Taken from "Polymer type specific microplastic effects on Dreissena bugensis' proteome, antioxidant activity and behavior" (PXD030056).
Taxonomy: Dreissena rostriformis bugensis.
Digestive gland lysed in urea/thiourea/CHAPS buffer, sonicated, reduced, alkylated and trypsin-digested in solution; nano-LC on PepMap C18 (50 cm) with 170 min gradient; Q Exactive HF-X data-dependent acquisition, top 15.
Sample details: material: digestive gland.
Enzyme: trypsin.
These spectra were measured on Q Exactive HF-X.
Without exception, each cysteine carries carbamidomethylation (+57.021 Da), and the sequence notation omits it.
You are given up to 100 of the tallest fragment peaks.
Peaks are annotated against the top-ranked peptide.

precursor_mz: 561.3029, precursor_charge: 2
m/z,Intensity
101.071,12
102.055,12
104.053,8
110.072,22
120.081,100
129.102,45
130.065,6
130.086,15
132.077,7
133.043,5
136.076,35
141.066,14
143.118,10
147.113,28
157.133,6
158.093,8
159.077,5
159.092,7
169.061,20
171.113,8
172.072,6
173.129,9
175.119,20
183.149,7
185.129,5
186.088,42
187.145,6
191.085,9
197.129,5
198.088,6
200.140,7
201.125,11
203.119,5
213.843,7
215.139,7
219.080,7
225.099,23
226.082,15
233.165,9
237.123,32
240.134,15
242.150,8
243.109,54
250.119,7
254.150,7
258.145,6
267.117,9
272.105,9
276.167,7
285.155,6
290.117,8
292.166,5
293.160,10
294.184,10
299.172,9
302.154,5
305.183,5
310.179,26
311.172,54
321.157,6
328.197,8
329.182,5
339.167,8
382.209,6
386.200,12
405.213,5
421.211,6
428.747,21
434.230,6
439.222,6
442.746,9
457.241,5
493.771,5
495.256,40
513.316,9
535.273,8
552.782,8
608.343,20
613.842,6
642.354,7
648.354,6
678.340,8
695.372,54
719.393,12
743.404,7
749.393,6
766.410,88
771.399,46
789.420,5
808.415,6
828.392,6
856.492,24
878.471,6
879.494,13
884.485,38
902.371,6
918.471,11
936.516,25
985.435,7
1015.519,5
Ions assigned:
- 147.113: y1 +K
- 305.183: y3 +TG
- 434.230: y4 +E
- 535.273: y5 +T
- 648.354: y6 +I
- 719.393: y7 +A
- 219.080: b2 +MS
- 290.117: b3 +A
- 129.102: y1-H2O
- 130.086: y1-NH3
- 272.105: b3-H2O
- 191.085: a2
- 552.782: precursor-NH3²⁺
- 102.055: imm. E
- 104.053: imm. M
Likeliest peptide: MSALAITETGK
Probability: 0.90
Modifications: none
Formula: C47H84N12O17S
Intensity explained: 13%
Backbone bonds with an ion: 8 of 10
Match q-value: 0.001
Protein: TEPP protein (DPMN_179764, A0A9D4IMH1)
Residues: 92-102
Order not shown by the fragments: M1-S2, T9-G10